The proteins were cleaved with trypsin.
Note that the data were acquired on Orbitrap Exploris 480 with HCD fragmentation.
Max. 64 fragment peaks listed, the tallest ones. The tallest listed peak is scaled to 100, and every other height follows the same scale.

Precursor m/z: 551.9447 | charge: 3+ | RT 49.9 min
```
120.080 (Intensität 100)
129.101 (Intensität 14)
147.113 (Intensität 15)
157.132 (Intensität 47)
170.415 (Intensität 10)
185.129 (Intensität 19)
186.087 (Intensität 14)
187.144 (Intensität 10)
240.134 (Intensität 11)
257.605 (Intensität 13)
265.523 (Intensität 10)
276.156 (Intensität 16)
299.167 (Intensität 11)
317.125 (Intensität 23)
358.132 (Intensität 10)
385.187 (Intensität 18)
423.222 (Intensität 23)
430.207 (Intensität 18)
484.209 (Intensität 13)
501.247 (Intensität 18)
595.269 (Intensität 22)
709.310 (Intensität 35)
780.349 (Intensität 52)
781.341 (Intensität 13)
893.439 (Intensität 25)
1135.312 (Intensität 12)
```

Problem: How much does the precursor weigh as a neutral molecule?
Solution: Neutral mass: 1652.812 Da; formula: (m/z − 1.00728) × 3.

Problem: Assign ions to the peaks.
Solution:
| m/z | ion |
|---|---|
| 120.080 | imm(F) |
| 780.349 | y7 |
| 157.132 | a2 |
| 709.310 | y6 |
| 893.439 | y8 |
| 317.125 | internal-MNA |
| 423.222 | y3 |
| 595.269 | y5 |
| 185.129 | b2 |
| 430.207 | b4 |
| 501.247 | b5 |
| 276.156 | y2 |
| 147.113 | y1 |
| 129.101 | y1-H2O |
| 186.087 | internal-NA |
| 358.132 | internal-ANGD |

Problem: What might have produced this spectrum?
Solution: ALMNALFLANGDFEK, confident

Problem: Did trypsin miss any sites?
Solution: The peptide contains none.

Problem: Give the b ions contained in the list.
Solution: b2, b4 and b5.